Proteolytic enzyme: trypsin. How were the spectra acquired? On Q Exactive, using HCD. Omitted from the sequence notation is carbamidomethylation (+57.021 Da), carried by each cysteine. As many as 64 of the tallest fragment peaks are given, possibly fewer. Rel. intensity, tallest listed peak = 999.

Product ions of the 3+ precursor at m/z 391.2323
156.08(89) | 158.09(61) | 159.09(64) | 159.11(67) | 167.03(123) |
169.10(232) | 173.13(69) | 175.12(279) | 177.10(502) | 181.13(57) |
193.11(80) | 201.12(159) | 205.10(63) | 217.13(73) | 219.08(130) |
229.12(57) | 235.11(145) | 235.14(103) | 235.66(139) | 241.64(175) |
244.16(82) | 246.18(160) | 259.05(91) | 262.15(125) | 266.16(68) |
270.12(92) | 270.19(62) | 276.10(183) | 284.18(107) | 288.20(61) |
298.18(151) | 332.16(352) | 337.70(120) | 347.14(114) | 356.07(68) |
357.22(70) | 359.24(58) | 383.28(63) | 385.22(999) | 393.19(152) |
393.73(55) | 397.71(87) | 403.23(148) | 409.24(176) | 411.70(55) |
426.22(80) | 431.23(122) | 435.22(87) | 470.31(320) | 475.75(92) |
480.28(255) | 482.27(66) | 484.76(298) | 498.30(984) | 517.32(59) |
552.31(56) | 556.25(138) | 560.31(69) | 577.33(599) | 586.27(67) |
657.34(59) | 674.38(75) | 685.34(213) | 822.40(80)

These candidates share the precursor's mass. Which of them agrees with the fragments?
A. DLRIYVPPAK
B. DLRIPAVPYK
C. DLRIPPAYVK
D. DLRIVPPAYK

C

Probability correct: 0.99
Annotated peaks: b3 = 385.22 | b4 = 498.30 | y5 = 577.33 | int. PAY = 332.16 | a4 = 470.31 | y4 = 480.28 | y3 = 409.24 | y2 = 246.18 | a2 = 201.12 | b5++ = 298.18 | int. PAYV = 431.23 | y6++ = 337.70 | b3++ = 193.11 | y6 = 674.38 | a3 = 357.22 | int. LRI = 383.28 | b2 = 229.12